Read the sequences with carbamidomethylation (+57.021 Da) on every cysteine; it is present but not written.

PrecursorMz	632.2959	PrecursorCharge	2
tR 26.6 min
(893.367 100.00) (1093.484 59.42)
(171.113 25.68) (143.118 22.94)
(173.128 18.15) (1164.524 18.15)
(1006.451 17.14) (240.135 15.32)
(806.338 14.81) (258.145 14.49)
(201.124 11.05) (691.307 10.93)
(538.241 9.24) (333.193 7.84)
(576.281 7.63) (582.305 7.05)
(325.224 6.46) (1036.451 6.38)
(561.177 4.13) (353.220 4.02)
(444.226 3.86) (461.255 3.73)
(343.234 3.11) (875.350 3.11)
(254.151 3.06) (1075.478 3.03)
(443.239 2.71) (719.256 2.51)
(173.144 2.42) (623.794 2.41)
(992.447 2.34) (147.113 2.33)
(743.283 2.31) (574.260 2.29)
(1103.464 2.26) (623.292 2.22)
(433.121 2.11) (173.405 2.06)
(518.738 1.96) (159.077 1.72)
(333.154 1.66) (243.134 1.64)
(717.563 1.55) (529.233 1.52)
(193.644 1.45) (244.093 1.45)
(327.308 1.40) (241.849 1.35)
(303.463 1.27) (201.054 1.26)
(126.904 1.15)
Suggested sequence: VASISDDDQWK - secure, 99%
Modifications: none
Calculated mass: 1262.5779 Da
Intensity explained: 86%
Bonds covered: 10 of 10
Protein: Aspartyl/asparaginyl beta-hydroxylase (FEAC_21390, A0A0D8FS92)
Residues: 103-113
Observed mass: 1262.577 Da
Termini: one end was not made by the enzyme
Stretches of unproven order: none
Peak annotations: 147.113 -> y1, 333.193 -> y2, 461.255 -> y3, 576.281 -> y4, 691.307 -> y5, 806.338 -> y6, 893.367 -> y7, 1006.451 -> y8, 1093.484 -> y9, 1164.524 -> y10, 171.113 -> b2, 258.145 -> b3, 443.239 -> y3-H2O, 444.226 -> y3-NH3, 875.350 -> y7-H2O, 1075.478 -> y9-H2O, 538.241 -> y9-H2O 2+, 240.135 -> b3-H2O, 353.220 -> b4-H2O, 143.118 -> a2, 623.292 -> prec-H2O 2+, 159.077 -> int. AS, 173.128 -> int. SI-CO, 201.124 -> int. SI, 244.093 -> int. DQ, 433.121 -> int. SDDD, 623.794 -> prec-H2O 2+ M+1

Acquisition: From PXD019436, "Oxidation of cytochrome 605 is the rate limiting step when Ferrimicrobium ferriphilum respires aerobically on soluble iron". Sample origin: Ferrimicrobium acidiphilum DSM 19497. Experimental condition: strain: DSM 19497; material: cells. Digestion: trypsin. The spectra come from Orbitrap Fusion, and fragmentation was by HCD.